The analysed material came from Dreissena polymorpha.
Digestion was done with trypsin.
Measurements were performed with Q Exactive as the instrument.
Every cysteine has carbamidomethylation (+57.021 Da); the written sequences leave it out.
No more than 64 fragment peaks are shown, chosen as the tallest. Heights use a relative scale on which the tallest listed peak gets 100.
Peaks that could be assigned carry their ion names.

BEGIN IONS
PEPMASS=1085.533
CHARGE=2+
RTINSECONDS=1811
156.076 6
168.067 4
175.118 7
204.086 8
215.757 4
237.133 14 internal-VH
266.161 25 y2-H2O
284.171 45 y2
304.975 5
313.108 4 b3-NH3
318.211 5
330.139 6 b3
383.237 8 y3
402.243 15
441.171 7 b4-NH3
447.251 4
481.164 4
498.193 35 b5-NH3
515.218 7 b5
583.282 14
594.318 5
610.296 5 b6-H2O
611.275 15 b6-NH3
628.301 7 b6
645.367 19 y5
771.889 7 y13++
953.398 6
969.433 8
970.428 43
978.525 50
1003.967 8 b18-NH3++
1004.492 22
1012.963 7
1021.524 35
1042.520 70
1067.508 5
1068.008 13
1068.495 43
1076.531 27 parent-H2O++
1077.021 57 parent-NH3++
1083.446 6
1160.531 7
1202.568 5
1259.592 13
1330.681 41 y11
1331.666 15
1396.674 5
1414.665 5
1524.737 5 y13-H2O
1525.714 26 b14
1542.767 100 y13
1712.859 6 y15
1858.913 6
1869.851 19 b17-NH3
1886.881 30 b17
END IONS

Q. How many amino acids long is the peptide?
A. The peptide has 19 residues.

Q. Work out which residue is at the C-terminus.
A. K, lysine.

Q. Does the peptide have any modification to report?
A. None to report.

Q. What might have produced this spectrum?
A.
1) QSNQGIPDAQTNRDYVVHK | 99%